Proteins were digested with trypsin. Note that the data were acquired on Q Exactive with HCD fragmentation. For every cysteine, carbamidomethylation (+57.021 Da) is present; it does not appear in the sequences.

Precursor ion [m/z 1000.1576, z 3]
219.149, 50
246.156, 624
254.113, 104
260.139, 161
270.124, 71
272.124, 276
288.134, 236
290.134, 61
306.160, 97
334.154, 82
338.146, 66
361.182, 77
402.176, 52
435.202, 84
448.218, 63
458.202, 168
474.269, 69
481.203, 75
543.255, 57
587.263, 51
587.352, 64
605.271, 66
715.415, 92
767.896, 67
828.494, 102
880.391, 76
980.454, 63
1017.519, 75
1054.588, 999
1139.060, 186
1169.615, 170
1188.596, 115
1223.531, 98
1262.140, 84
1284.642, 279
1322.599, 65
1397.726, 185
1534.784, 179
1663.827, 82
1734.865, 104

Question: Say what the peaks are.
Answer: 246.156: y(2) | 260.139: int TW-28 | 270.124: int TW-18 | 272.124: b(3)-18 | 288.134: int TW | 290.134: b(3) | 306.160: int WF-28 | 334.154: int WF | 338.146: int AEH | 361.182: y(3) | 435.202: int TWF | 458.202: b(4)-18 | 474.269: y(4) | 481.203: int HIDD | 587.352: y(5) | 605.271: b(5)-18 | 715.415: y(6) | 767.896: y(13)^2 | 828.494: y(7) | 1017.519: y(17)^2 | 1054.588: y(9) | 1139.060: y(20)^2 | 1169.615: y(10) | 1188.596: y(21)^2 | 1262.140: y(22)^2 | 1284.642: y(11) | 1397.726: y(12) | 1534.784: y(13) | 1663.827: y(14) | 1734.865: y(15)

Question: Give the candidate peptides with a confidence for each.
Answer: STTWFVGADWLAEHIDDPEIQIIDAR (prob. 99%)

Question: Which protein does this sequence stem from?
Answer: 3-mercaptopyruvate sulfurtransferase (sseA, P58388), residues 2 to 27.

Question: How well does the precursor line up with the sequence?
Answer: Calc. m/z 1000.1576, error 0.0 ppm.

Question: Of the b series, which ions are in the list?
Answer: b3.

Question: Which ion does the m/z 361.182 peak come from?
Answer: m/z 361.182 is y(3): the last 3 residues (DAR), charge 1+.